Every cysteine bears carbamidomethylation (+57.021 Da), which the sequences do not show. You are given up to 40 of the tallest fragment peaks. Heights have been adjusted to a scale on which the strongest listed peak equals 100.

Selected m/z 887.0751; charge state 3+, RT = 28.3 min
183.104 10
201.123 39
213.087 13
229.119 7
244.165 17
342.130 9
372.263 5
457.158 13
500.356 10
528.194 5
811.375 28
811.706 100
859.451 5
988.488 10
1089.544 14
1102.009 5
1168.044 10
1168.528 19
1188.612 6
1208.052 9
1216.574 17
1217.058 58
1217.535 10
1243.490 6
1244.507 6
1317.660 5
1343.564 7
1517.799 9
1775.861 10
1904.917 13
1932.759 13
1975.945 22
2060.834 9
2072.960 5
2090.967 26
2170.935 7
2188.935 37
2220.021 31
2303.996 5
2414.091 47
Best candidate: EVPDEDAEEEAKEVTEEDDKKPK (confidence 0.90)
Precursor mass error: +0.1 ppm | Explained intensity: 29% | Cleavages seen: 9 of 22 | Protein match: Histidine kinase/HSP90-like ATPase domain-containing protein (SMACR_04445, A0A8S8ZWW4) | Taxon: Sordaria macrospora
Interpreted peaks:
183.104 10 none
201.123 39 a2
213.087 13 none
229.119 7 b2
244.165 17 y2
342.130 9 internal-PDE
372.263 5 y3
457.158 13 internal-PDED
500.356 10 y4
528.194 5 internal-PDEDA
811.375 28 none
811.706 100 none
859.451 5 y7
988.488 10 y8
1089.544 14 y9
1102.009 5 none
1168.044 10 none
1168.528 19 none
1188.612 6 y10
1208.052 9 none
1216.574 17 none
1217.058 58 none
1217.535 10 none
1243.490 6 none
1244.507 6 none
1317.660 5 y11
1343.564 7 none
1517.799 9 none
1775.861 10 none
1904.917 13 none
1932.759 13 none
1975.945 22 none
2060.834 9 none
2072.960 5 y18-NH3
2090.967 26 none
2170.935 7 none
2188.935 37 none
2220.021 31 none
2303.996 5 none
2414.091 47 y21-NH3

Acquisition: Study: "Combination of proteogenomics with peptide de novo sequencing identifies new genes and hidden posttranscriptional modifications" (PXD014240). Taxon: Sordaria macrospora. Experimental condition: strain: R19027 (wild type); genotype: wild type; genome: PRJNA391581; material: mycelium; time: 7 days; medium: BMM liquid medium; method: trypsin digestion, pH 8. Protein cleavage by trypsin.